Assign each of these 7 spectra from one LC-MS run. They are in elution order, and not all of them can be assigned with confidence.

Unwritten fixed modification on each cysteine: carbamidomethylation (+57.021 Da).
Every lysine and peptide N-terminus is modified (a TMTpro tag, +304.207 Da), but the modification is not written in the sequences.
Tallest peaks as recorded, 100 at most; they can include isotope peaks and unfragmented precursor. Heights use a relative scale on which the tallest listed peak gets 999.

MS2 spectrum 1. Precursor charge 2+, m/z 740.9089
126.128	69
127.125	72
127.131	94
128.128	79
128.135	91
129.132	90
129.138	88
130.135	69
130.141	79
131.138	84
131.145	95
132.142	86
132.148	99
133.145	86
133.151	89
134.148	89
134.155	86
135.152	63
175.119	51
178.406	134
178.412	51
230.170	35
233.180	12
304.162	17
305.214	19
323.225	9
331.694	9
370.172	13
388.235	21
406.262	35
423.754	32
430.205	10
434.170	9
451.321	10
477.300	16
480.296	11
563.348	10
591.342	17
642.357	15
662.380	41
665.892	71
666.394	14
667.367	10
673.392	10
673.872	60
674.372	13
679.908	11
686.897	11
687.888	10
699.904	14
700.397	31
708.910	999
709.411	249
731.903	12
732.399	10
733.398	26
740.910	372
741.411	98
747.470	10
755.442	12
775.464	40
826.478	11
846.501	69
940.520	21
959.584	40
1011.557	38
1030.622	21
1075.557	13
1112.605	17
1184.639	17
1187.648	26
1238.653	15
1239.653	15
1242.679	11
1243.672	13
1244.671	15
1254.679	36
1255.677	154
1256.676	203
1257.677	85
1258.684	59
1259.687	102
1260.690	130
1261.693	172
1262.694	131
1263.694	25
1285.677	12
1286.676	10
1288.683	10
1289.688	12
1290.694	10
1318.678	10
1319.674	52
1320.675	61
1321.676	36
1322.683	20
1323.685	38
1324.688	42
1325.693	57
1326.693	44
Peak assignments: 175.119 y1, 304.162 y2, 1075.557 y10, 406.262 b1, 477.300 b2, 591.342 b3, 662.380 b4, 775.464 b5, 846.501 b6, 959.584 b7, 1030.622 b8, 434.170 y3-NH3, 642.357 y6-CH4SO, 755.442 y7-CH4SO, 826.478 y8-CH4SO, 940.520 y9-CH4SO, 1011.557 y10-CH4SO, 1288.683 b10-H2O, 563.348 a3, 747.470 a5, 708.910 precursor-CH4SO 2+, 731.903 precursor-H2O 2+, 740.910 precursor 2+, 305.214 tag ion, 126.128 reporter ion, 127.125 reporter ion, 127.131 reporter ion, 128.128 reporter ion, 128.135 reporter ion, 129.132 reporter ion, 129.138 reporter ion, 130.135 reporter ion, 130.141 reporter ion, 131.138 reporter ion, 131.145 reporter ion, 132.142 reporter ion, 132.148 reporter ion, 133.145 reporter ion, 133.151 reporter ion, 134.148 reporter ion, 134.155 reporter ion, 135.152 reporter ion, 709.411 precursor-CH4SO 2+ 13C, 732.399 precursor-H2O 2+ 13C, 741.411 precursor 2+ 13C, 1289.688 b10-H2O 13C, 1290.694 b10-H2O 13C2
Interpretation: TANALALAM(ox)ER - high
Molecular formula: C56[13C]7H110N16[15N]2O20S
Bond coverage: 10 of 10
From protein: Proteasome subunit beta type-6 (PSMB6, P28072)
Species: Homo sapiens
Measured neutral mass: 1479.803 Da
Residues the ladder does not order: none

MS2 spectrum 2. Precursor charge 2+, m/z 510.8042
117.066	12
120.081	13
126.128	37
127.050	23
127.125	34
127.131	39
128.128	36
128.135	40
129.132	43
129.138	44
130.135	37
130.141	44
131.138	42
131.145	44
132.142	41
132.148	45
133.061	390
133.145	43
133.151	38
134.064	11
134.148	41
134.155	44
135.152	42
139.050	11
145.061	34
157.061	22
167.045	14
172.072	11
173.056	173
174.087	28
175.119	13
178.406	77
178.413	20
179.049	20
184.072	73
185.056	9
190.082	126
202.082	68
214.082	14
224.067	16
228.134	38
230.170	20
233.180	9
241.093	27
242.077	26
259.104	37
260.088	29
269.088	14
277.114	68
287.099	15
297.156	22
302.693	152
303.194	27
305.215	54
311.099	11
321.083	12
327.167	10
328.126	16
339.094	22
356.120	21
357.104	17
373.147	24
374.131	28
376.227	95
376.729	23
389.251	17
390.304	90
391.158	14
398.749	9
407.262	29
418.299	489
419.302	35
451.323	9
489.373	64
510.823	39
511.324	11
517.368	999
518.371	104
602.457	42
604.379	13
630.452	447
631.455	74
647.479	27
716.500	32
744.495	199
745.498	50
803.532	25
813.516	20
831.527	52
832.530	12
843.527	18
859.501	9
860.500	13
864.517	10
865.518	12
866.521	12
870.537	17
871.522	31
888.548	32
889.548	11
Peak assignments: 190.082 y2, 277.114 y3, 391.158 y4, 418.299 b1, 517.368 b2, 630.452 b3, 744.495 b4, 831.527 b5, 888.548 b6, 172.072 y2-H2O, 173.056 y2-NH3, 259.104 y3-H2O, 260.088 y3-NH3, 373.147 y4-H2O, 374.131 y4-NH3, 813.516 b5-H2O, 870.537 b6-H2O, 871.522 b6-NH3, 390.304 a1, 489.373 a2, 602.457 a3, 716.500 a4, 803.532 a5, 117.066 internal-SG-CO, 127.050 internal-SG-H2O, 145.061 internal-SG, 174.087 internal-NS-CO, 184.072 internal-NS-H2O, 202.082 internal-NS, 228.134 internal-IN, 305.215 tag ion, 126.128 reporter ion, 127.125 reporter ion, 127.131 reporter ion, 128.128 reporter ion, 128.135 reporter ion, 129.132 reporter ion, 129.138 reporter ion, 130.135 reporter ion, 130.141 reporter ion, 131.138 reporter ion, 131.145 reporter ion, 132.142 reporter ion, 132.148 reporter ion, 133.145 reporter ion, 133.151 reporter ion, 134.148 reporter ion, 134.155 reporter ion, 135.152 reporter ion, 419.302 b1 13C, 518.371 b2 13C, 631.455 b3 13C, 745.498 b4 13C, 832.530 b5 13C, 889.548 b6 13C
Interpretation: LVINSGN - very high
Molecular formula: C38[13C]7H78N10[15N]2O14
Bond coverage: 6 of 6
From protein: CD44 antigen (CD44, P16070)
Species: Homo sapiens
Measured neutral mass: 1019.594 Da
Residues the ladder does not order: none

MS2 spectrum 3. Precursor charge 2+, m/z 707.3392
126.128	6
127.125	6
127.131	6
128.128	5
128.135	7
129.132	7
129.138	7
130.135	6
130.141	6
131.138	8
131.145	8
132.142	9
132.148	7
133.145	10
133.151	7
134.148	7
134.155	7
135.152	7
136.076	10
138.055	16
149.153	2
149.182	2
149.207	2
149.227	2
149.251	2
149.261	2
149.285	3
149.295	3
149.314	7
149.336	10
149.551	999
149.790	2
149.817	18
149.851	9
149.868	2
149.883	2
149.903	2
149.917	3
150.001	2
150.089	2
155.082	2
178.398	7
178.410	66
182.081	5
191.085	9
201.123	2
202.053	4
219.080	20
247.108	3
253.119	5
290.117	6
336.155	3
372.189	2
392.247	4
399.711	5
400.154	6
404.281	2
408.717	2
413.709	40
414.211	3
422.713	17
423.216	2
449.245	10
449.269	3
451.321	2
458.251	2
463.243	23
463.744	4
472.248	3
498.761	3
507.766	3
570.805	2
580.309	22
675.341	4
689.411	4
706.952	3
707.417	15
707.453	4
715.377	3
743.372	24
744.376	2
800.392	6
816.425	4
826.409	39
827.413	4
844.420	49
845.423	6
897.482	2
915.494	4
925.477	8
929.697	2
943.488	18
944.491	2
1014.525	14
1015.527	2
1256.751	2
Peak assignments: 182.081 y1, 253.119 y2, 400.154 y3, 392.247 b1, 449.269 b2, 580.309 b3, 743.372 b4, 844.420 b5, 943.488 b6, 1014.525 b7, 336.155 y3-CH4SO, 826.409 b5-H2O, 925.477 b6-H2O, 715.377 a4, 816.425 a5, 915.494 a6, 675.341 precursor-CH4SO 2+, 136.076 Imm-Y, 126.128 reporter ion, 127.125 reporter ion, 127.131 reporter ion, 128.128 reporter ion, 128.135 reporter ion, 129.132 reporter ion, 129.138 reporter ion, 130.135 reporter ion, 130.141 reporter ion, 131.138 reporter ion, 131.145 reporter ion, 132.142 reporter ion, 132.148 reporter ion, 133.145 reporter ion, 133.151 reporter ion, 134.148 reporter ion, 134.155 reporter ion, 135.152 reporter ion, 744.376 b4 13C, 827.413 b5-H2O 13C, 845.423 b5 13C, 944.491 b6 13C, 1015.527 b7 13C
Interpretation: SGMYTVAM(ox)AY - high
Molecular formula: C56[13C]7H97N11[15N]2O19S2
Bond coverage: 9 of 9
From protein: 26S proteasome non-ATPase regulatory subunit 1 (PSMD1, Q99460)
Species: Homo sapiens
Measured neutral mass: 1412.664 Da
Residues the ladder does not order: none

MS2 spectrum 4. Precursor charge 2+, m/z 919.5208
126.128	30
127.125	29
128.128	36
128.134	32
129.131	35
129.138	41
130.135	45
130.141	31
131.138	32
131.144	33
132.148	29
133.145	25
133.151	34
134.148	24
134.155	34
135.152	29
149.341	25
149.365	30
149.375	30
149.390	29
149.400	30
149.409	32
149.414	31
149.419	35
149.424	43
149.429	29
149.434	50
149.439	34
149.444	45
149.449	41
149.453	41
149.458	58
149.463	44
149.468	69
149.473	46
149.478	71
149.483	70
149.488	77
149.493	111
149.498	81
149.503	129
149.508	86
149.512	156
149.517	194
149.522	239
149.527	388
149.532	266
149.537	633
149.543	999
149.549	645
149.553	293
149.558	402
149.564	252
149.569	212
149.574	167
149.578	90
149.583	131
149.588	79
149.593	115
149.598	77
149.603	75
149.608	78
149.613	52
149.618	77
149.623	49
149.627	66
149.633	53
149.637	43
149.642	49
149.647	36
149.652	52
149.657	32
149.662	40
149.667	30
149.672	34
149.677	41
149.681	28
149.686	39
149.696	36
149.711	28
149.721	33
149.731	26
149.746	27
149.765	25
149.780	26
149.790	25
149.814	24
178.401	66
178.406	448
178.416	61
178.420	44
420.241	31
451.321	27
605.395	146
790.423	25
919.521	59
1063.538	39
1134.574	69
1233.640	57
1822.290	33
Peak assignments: no assignments
Interpretation: no reliable match
Measured neutral mass: 1837.027 Da

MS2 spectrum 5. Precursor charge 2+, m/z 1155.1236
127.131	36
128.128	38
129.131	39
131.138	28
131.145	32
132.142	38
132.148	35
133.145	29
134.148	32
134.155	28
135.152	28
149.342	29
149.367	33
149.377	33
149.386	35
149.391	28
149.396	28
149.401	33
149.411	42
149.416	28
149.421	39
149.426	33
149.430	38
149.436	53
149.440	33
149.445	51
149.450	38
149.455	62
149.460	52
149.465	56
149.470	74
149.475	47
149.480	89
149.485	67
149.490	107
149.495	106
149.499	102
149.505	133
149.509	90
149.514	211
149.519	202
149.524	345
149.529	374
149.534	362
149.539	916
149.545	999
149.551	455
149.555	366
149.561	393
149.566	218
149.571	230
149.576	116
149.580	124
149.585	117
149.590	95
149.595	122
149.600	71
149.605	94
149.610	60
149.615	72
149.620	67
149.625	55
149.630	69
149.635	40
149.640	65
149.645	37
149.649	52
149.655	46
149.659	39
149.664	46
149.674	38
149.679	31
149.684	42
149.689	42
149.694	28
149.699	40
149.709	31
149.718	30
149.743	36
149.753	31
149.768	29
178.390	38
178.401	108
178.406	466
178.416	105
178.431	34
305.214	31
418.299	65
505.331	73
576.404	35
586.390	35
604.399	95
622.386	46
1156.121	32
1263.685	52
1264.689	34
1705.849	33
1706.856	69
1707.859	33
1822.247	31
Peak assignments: 622.386 y3, 1263.685 y10, 1705.849 y14, 418.299 b1, 505.331 b2, 604.399 b3, 586.390 b3-H2O, 576.404 a3, 305.214 tag ion, 127.131 reporter ion, 128.128 reporter ion, 129.131 reporter ion, 131.138 reporter ion, 131.145 reporter ion, 132.142 reporter ion, 132.148 reporter ion, 133.145 reporter ion, 134.148 reporter ion, 134.155 reporter ion, 135.152 reporter ion, 1264.689 y10 13C
Interpretation: ISVPNCAPAASSLDGNK - low
Measured neutral mass: 2308.233 Da

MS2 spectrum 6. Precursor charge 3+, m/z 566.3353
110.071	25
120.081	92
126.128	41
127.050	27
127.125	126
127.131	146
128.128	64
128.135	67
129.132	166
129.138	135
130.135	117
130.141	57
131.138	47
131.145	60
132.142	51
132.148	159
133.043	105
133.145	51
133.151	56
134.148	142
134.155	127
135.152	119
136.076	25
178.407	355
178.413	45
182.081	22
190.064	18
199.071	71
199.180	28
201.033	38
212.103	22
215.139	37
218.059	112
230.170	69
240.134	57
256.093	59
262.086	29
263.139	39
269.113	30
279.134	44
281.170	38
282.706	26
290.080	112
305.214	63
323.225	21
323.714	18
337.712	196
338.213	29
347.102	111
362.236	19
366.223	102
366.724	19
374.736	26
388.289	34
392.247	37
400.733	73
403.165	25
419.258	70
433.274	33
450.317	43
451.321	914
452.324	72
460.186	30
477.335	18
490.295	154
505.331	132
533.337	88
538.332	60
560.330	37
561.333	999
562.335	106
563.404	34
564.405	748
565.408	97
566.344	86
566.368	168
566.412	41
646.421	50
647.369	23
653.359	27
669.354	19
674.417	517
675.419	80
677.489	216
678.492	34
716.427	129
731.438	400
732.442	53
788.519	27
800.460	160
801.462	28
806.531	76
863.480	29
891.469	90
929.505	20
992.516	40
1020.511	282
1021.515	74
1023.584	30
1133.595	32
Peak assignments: 451.321 y1, 564.405 y2, 282.706 y2 2+, 677.489 y3, 806.531 y4, 1023.584 y6, 362.236 b1, 433.274 b2, 490.295 b3, 561.333 b4, 674.417 b5, 731.438 b6, 891.469 b7, 1020.511 b8, 1133.595 b9, 788.519 y4-H2O, 533.337 a4, 646.421 a5, 863.480 a7, 992.516 a8, 560.330 precursor-H2O 3+, 190.064 internal-GC-CO, 218.059 internal-GC, 262.086 internal-CE-CO, 290.080 internal-CE, 347.102 internal-GCE, 403.165 internal-CEL, 460.186 internal-IGCE, 133.043 Imm-C(cam), 305.214 tag ion, 126.128 reporter ion, 127.125 reporter ion, 127.131 reporter ion, 128.128 reporter ion, 128.135 reporter ion, 129.132 reporter ion, 129.138 reporter ion, 130.135 reporter ion, 130.141 reporter ion, 131.138 reporter ion, 131.145 reporter ion, 132.142 reporter ion, 132.148 reporter ion, 133.145 reporter ion, 133.151 reporter ion, 134.148 reporter ion, 134.155 reporter ion, 135.152 reporter ion, 452.324 y1 13C, 562.335 b4 13C, 565.408 y2 13C, 566.412 y2 13C2, 675.419 b5 13C, 678.492 y3 13C, 732.442 b6 13C, 1021.515 b8 13C
Interpretation: GAGAIGCELLK - very high
Molecular formula: C62[13C]14H131N15[15N]4O21S
Bond coverage: 10 of 10
Measured neutral mass: 1695.984 Da
Residues the ladder does not order: none

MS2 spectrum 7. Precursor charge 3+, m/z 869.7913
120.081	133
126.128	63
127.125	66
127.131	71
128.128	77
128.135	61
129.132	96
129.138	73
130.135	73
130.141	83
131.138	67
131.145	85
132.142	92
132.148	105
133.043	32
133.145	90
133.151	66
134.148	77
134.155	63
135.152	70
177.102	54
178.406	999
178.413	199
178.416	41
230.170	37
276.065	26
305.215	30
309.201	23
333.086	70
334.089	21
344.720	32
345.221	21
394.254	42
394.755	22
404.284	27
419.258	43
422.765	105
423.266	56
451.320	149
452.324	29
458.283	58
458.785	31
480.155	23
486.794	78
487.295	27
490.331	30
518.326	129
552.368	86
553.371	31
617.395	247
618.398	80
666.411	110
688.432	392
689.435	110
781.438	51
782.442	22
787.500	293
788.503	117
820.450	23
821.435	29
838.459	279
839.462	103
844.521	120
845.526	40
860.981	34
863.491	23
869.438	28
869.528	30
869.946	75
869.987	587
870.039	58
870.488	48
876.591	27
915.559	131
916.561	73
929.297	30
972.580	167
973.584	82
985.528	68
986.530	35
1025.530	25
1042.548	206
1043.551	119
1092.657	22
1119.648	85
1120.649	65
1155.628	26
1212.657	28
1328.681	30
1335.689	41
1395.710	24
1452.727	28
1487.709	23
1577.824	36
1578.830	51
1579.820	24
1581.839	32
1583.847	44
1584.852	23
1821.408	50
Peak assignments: 451.320 y1, 552.368 y2, 666.411 y3, 781.438 y4, 838.459 y5, 985.528 y6, 1042.548 y7, 1155.628 y8, 1212.657 y9, 1487.709 y11, 419.258 b1, 518.326 b2, 617.395 b3, 688.432 b4, 787.500 b5, 844.521 b6, 915.559 b7, 972.580 b8, 1119.648 b9, 820.450 y5-H2O, 821.435 y5-NH3, 1025.530 y7-NH3, 490.331 a2, 276.065 internal-CD, 333.086 internal-CDG, 480.155 internal-GFCD, 120.081 Imm-F, 133.043 Imm-C(cam), 305.215 tag ion, 126.128 reporter ion, 127.125 reporter ion, 127.131 reporter ion, 128.128 reporter ion, 128.135 reporter ion, 129.132 reporter ion, 129.138 reporter ion, 130.135 reporter ion, 130.141 reporter ion, 131.138 reporter ion, 131.145 reporter ion, 132.142 reporter ion, 132.148 reporter ion, 133.145 reporter ion, 133.151 reporter ion, 134.148 reporter ion, 134.155 reporter ion, 135.152 reporter ion, 334.089 internal-CDG 13C, 452.324 y1 13C, 553.371 y2 13C, 618.398 b3 13C, 689.435 b4 13C, 782.442 y4 13C, 788.503 b5 13C, 839.462 y5 13C, 845.526 b6 13C, 916.561 b7 13C, 973.584 b8 13C, 986.530 y6 13C, 1043.551 y7 13C, 1120.649 b9 13C
Interpretation: NVVAVGAGFCDGLGFGDNTK picked at isotope +1 - very high
Molecular formula: C102[13C]14H182N26[15N]4O35S
Bond coverage: 18 of 19
From protein: Glycerol-3-phosphate dehydrogenase [NAD(+)], cytoplasmic (GPD1, P21695)
Species: Homo sapiens
Measured neutral mass: 2606.352 Da (M+1 peak)
Residues the ladder does not order: C10-D11

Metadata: The sample was obtained from Homo sapiens. Recorded for this sample: strain: HCT116; material: cell lysate; extract: soluble fraction after 48-58 °C heat gradient; multiplexed treatments: water control, O-acetyl-ADP-ribose, ADP-ribose, nicotinamide, NAD, AMP (1 mM each). The digestion used trypsin. Run on Orbitrap Fusion Lumos, fragmented with HCD.